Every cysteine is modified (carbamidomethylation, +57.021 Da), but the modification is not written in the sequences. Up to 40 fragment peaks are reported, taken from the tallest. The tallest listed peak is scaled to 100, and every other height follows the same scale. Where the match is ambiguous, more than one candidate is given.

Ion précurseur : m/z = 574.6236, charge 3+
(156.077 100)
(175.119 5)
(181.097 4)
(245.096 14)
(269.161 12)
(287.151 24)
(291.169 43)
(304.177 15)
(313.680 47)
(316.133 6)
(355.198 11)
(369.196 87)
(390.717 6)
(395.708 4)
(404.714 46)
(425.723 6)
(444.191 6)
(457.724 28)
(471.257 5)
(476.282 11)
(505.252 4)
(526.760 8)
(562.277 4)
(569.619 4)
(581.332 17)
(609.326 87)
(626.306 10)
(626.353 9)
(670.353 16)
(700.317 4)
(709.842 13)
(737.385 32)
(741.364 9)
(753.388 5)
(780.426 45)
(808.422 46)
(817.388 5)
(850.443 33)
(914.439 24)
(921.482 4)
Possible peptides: {"FRPAHQAPM[Oxidation]AQTTIH": 0.99}
PTMs: oxidation on M9
Chemical formula: C75H116N24O21S
Theoretical neutral mass: 1720.8468 Da
Mass error: +1.3 ppm
Bond coverage: 10 of 14
Protein match: Galectin-9 (Lgals9, O08573)
Taxon: Mus musculus
Neutral mass: 1720.849 Da
Assignments: 156.077 [y1] | 245.096 [int. PM[Oxidation]] | 269.161 [y2] | 287.151 [b2-NH3] | 304.177 [b2] | 316.133 [int. APM[Oxidation]] | 369.196 [b6++] | 395.708 [b7-H2O++] | 404.714 [b7++] | 425.723 [y8-CH4SO++] | 444.191 [int. QAPM[Oxidation]] | 457.724 [y8++] | 471.257 [y4] | 505.252 [int. PAHQA] | 526.760 [b9++] | 562.277 [b10++] | 581.332 [a5] | 609.326 [b5] | 626.306 [b11++] | 670.353 [y6] | 709.842 [y13++] | 737.385 [b6] | 753.388 [y7-CH4SO] | 780.426 [a7] | 808.422 [b7] | 817.388 [y7] | 850.443 [y8-CH4SO] | 914.439 [y8] | 921.482 [y9-CH4SO]

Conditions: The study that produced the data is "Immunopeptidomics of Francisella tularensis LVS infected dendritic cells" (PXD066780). Keep in mind that nobody digested this sample with a protease before measuring it. Acquisition instrument: Q Exactive.